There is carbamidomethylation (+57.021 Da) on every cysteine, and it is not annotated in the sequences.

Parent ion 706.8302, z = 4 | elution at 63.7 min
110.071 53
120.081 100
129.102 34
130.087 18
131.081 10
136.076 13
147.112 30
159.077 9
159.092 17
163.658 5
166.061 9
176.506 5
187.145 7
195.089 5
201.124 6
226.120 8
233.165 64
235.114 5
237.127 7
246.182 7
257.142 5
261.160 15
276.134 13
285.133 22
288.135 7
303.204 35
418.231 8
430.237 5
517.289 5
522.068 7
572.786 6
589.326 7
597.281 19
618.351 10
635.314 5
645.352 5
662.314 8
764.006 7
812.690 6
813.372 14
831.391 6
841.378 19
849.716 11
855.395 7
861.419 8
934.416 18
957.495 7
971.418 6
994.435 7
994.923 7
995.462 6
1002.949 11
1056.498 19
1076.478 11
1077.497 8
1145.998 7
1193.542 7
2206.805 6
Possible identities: {"LFQFHFHWGSTNEHGS[Formyl]EHTVDGVK": "leaning"}
Neutral mass: 2823.292 Da
What each peak is:
* 110.071 = H immonium
* 120.081 = F immonium
* 129.102 = y1-H2O
* 130.087 = y1-NH3
* 147.112 = y1
* 159.092 = W immonium
* 195.089 = int. HG
* 201.124 = int. TV
* 233.165 = a2
* 246.182 = y2
* 257.142 = int. FH-CO
* 261.160 = b2
* 276.134 = int. FQ
* 285.133 = int. FH
* 303.204 = y3
* 418.231 = y4
* 597.281 = y11++
* 618.351 = y6
* 812.690 = y21+++
* 841.378 = y16++
* 855.395 = y22+++
* 934.416 = y17++
* 994.435 = y18-NH3++
* 1002.949 = y18++
* 1056.498 = y10
* 1076.478 = y19++
* 1145.998 = b19-NH3++
* 1193.542 = y11

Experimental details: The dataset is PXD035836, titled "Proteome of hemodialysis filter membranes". Derived from Homo sapiens. Experimental condition: material: hemodialysis membrane eluate; clinical group: end stage renal disease; treatment: hemodialysis; extract: chaotropic buffer elution; time: day 9; method: Orbitrap Exploris 480 with FAIMS. Proteins were digested with trypsin. These are HCD spectra.